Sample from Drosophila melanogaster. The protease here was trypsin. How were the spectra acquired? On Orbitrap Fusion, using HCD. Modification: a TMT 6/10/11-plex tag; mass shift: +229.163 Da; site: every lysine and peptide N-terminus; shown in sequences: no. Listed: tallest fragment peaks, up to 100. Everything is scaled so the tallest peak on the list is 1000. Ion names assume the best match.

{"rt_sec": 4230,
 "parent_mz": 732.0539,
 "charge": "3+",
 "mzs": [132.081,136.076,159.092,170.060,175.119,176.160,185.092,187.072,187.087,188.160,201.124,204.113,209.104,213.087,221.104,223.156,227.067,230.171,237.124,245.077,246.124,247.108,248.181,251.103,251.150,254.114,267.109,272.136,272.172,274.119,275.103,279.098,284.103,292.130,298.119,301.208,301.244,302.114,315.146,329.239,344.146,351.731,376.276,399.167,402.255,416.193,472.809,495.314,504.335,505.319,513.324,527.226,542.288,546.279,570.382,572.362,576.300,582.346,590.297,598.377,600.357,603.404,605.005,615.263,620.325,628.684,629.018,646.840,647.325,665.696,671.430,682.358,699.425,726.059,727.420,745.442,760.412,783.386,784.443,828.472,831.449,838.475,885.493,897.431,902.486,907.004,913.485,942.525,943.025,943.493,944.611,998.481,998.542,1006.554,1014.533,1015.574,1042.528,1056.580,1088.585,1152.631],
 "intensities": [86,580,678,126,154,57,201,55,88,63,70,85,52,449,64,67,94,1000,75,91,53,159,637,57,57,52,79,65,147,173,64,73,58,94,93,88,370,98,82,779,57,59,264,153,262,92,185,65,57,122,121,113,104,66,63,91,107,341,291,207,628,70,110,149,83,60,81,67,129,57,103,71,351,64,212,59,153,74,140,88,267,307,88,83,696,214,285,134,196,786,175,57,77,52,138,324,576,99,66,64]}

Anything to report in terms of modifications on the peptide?
Modifications to report: none.

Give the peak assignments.
- 175.119: y(1) +R
- 546.279: y(4) +AWN
- 647.325: y(5) +T
- 760.412: y(6) +L
- 831.449: y(7) +A
- 902.486: y(8) +A
- 1015.574: y(9) +L
- 1152.631: y(10) +H
- 301.208: b(1) +A
- 402.255: b(2) +T
- 598.377: b(4) +PV
- 727.420: b(5) +E
- 784.443: b(6) +G
- 913.485: b(7) +E
- 1042.528: b(8) +E
- 590.297: b(9)++ +H
- 646.840: b(10)++ +L
- 682.358: b(11)++ +A
- 272.136: y(2)-NH3
- 998.542: y(9)-NH3
- 570.382: a(4)
- 699.425: a(5)
- 885.493: a(7)
- 1014.533: a(8)
- 159.092: W immonium
- 230.171: cleaved tag

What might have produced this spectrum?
{"ATPVEGEEHLAALTAWNR": "99%"}

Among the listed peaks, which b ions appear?
b1, b2, b4, b5, b6, b7, b8, b9, b10 and b11.

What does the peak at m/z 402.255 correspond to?
The annotation at m/z 402.255 is b(2), which stands for the first 2 residues (AT), charge 1+.